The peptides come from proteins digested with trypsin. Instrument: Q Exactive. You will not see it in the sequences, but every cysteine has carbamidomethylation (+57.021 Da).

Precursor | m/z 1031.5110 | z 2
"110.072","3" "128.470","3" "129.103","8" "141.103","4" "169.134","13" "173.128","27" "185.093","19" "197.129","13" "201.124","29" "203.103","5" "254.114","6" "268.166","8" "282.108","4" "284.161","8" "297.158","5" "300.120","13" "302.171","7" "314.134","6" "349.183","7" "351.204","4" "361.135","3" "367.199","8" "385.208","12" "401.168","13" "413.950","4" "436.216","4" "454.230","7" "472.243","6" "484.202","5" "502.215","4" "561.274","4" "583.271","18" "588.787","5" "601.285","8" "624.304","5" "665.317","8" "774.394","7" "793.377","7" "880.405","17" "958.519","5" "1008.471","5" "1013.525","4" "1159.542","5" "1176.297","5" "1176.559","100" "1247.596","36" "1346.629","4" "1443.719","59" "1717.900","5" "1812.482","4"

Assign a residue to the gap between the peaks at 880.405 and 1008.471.
A gap of 128.066 fits glutamine (Q), residue mass 128.059.

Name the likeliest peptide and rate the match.
TVTTSEPVAPAQSQSQTSSR - 99%

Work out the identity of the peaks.
- y11, 1176.559
- y14, 1443.719
- y12, 1247.596
- b2, 201.124
- a2, 173.128
- internal TT-H2O, 185.093
- y8, 880.405
- internal PV, 197.129
- internal PV-CO, 169.134
- b4-H2O, 385.208
- internal PVA, 268.166
- b6-H2O, 601.285
- y6, 665.317
- b3-H2O, 284.161
- y3, 349.183
- b3, 302.171
- y7, 793.377
- internal SEP, 314.134
- b5-H2O, 472.243
- internal TT, 203.103
- y11-NH3, 1159.542
- internal PAQ, 297.158
- y12²⁺, 624.304
- y9, 1008.471
- y11²⁺, 588.787

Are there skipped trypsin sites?
Count: 0.

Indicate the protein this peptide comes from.
Thymidylate synthase (NCU10053, Q7S072), residues 2 to 21.

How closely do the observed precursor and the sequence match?
The computed m/z is 1031.5060; the error is therefore +4.9 ppm.